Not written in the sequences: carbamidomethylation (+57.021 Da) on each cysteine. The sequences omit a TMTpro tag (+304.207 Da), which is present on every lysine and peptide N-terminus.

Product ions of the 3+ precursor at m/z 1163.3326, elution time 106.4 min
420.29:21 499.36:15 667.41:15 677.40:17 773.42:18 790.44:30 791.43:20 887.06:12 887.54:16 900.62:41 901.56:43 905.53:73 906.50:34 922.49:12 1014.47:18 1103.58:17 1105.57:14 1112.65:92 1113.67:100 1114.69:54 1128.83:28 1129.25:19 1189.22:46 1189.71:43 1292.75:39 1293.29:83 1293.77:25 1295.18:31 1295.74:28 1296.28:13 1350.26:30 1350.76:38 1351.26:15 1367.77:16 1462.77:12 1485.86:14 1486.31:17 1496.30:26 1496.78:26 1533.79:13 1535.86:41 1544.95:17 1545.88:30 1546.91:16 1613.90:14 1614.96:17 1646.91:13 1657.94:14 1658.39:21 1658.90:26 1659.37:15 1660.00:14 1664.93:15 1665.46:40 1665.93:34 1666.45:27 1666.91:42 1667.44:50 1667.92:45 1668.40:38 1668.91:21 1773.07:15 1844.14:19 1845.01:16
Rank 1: DVGTINSLNLEAIAN[+0.9840]LKPDLILGSELR
Conf.: doubtful, 25%
Other possibilities: none of these [leaning, 75%]
Measured neutral mass: 3486.976 Da
Ion assignments: 900.62 = y8, 1112.65 = y10, 1544.95 = y11, 1657.94 = y12, 1773.07 = y13, 887.06 = y13++, 1844.14 = y14, 922.49 = y14++, 1014.47 = y16++, 1292.75 = y21++, 1350.26 = y22++, 420.29 = b1, 677.40 = b4, 790.44 = b5, 1295.18 = b19++, 1845.01 = y14 13C

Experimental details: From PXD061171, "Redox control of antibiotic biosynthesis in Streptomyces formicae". The specimen is from Streptomyces formicae. Sample details: material: whole-cell biomass; medium: SFM agar; time: 5 days growth. The digesting enzyme was trypsin. Precursors were fragmented using CID; instrument: Orbitrap Eclipse. The fragment scans are low resolution (about ±0.5 m/z).